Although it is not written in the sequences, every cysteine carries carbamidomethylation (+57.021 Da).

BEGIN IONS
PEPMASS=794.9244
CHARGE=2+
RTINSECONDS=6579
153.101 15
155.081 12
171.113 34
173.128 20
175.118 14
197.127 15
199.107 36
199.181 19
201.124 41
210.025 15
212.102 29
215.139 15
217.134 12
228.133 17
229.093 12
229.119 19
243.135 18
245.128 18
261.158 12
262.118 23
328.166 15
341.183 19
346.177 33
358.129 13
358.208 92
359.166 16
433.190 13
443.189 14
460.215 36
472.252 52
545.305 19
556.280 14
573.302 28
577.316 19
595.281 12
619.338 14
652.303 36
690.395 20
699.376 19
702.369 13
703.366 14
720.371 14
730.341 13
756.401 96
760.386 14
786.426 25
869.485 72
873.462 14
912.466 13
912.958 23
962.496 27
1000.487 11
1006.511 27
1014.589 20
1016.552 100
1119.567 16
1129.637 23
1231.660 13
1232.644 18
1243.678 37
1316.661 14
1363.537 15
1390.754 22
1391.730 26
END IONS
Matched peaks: [(171.113, "a2+"), (199.107, "b2+"), (212.102, "int NP"), (217.134, "int PF-CO"), (228.133, "int NL"), (245.128, "int PF"), (261.158, "y2+"), (262.118, "int FN"), (328.166, "b3-H2O+"), (341.183, "y3-NH3+"), (346.177, "b3+"), (358.208, "y3+"), (443.189, "b4-NH3+"), (460.215, "b4+"), (472.252, "y4+"), (545.305, "a5+"), (556.280, "b5-NH3+"), (573.302, "b5+"), (699.376, "y6+"), (702.369, "b6-H2O+"), (720.371, "b6+"), (756.401, "y7+"), (869.485, "y8+"), (1016.552, "y9+"), (1129.637, "y10+"), (1231.660, "b11+"), (1243.678, "y11+"), (1390.754, "y12+")]
Peptide call: TPFNLFIGNLNPNK
Assignment confidence: high
Modifications: none
Formula: C74H113N19O20
Calculated monoisotopic mass: 1587.8409 Da
Error: -4.2 ppm
Share of listed intensity explained: 59%
Precursor neutral mass: 1587.834 Da

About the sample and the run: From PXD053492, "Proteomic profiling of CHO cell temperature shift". The sample was prepared from Cricetulus griseus. Cells were lysed in RIPA buffer with sonication, then digested with trypsin by semi-automated SP3. Peptides were separated by nano C18 reversed-phase LC with a 150 min gradient and analysed by Orbitrap DDA (top 20 HCD) in positive mode. Recorded for this sample: strain: CHO-K1 (monoclonal antibody producing); material: cells; medium: SFM-II; treatment: temperature shift to 31 °C. The proteins were cleaved with trypsin. Fragmentation: HCD; instrument: Orbitrap Eclipse.